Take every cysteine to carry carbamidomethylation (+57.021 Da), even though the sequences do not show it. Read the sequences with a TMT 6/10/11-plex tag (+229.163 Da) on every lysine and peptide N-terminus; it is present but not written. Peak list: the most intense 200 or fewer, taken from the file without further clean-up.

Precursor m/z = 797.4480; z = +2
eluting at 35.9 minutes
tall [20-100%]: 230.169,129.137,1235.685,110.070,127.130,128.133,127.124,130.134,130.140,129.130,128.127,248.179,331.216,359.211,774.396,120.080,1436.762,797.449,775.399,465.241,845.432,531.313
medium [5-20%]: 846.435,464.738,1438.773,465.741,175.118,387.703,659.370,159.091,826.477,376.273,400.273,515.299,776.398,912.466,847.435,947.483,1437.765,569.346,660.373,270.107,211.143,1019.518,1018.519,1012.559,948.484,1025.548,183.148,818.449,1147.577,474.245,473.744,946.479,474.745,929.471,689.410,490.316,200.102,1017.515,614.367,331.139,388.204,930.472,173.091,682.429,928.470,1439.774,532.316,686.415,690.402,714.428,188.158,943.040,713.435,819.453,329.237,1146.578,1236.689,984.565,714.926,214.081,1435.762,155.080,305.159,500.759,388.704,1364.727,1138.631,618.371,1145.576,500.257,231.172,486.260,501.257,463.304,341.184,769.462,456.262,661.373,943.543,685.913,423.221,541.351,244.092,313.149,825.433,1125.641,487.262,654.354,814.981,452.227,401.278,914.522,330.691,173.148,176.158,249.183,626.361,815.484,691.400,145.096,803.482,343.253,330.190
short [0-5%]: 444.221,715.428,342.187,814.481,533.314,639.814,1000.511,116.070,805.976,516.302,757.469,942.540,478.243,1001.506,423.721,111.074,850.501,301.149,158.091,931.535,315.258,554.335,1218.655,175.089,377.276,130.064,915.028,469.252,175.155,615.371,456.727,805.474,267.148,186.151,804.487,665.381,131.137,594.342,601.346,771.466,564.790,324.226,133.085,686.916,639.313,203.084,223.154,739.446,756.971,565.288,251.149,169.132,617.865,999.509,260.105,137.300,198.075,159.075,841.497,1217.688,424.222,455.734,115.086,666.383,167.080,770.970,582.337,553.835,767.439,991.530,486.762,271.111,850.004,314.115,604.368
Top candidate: EPLISGWLFFR
Reliability: confident, 99%
Next best: nothing close
Modifications: only the fixed ones
Theoretical neutral mass: 1592.8918 Da
Error: -6.5 ppm
Explained intensity: 45%
Cleavages seen: 9 of 10
Measured neutral mass: 1592.881 Da
Residues whose order the peaks leave open: none
Peaks accounted for: imm. F = 120.080; tag reporter = 127.124; tag reporter = 127.130; tag reporter = 128.127; tag reporter = 128.133; tag reporter = 129.130; tag reporter = 129.137; tag reporter = 130.134; tag reporter = 130.140; tag reporter = 131.137; y1-NH3 = 158.091; imm. W = 159.091; y1 = 175.118; cleaved tag = 230.169; cleaved tag iso1 = 231.172; y2-NH3 = 305.159; int PLI = 324.226; int SGW = 331.139; a1 = 331.216; b1 = 359.211; int ISGW = 444.221; y3-NH3 = 452.227; b2 = 456.262; y3 = 469.252; a3 = 541.351; b3 = 569.346; y4 = 582.337; int PLISGW = 654.354; b4 = 682.429; b5 = 769.462; precursor²⁺ = 797.449; y6 = 825.433; b6 = 826.477; y7 = 912.466; a7 = 984.565; b7 = 1012.559; y8 = 1025.548; b8 = 1125.641; y9 = 1138.631; y10-NH3 = 1218.655; y10 = 1235.685; y10 iso1 = 1236.689

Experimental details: Digestion protease: trypsin. MS/MS fragmentation: HCD.